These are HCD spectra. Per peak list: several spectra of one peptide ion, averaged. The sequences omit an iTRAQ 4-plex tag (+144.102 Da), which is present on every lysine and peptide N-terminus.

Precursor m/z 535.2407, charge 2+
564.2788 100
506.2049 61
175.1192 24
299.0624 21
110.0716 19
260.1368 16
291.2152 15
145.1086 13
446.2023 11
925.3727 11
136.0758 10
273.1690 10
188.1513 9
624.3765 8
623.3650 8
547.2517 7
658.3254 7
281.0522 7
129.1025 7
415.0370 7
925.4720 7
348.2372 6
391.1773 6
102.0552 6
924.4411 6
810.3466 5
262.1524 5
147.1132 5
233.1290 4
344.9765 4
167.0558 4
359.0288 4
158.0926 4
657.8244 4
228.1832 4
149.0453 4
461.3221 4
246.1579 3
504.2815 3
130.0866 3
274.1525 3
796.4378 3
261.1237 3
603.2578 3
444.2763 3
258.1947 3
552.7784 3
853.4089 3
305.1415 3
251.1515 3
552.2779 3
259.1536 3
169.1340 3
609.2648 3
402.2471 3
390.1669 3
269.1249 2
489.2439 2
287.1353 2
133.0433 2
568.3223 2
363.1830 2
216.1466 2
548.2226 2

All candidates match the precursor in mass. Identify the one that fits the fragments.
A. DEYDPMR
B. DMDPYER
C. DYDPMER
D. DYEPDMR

Best fit: B
Matches among the b and y ions: 3 for A, 7 for B, 3 for C and 3 for D.

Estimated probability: 0.95
Annotation: 102.0552 Imm-E, 136.0758 Imm-Y, 145.1086 intact tag, 158.0926 y1-NH3, 175.1192 y1, 233.1290 internal PY-CO, 260.1368 b1, 261.1237 internal PY, 287.1353 y2-NH3, 363.1830 a2, 390.1669 internal PYE, 391.1773 b2, 506.2049 b3, 547.2517 y4-NH3, 564.2788 y4, 603.2578 b4, 810.3466 y6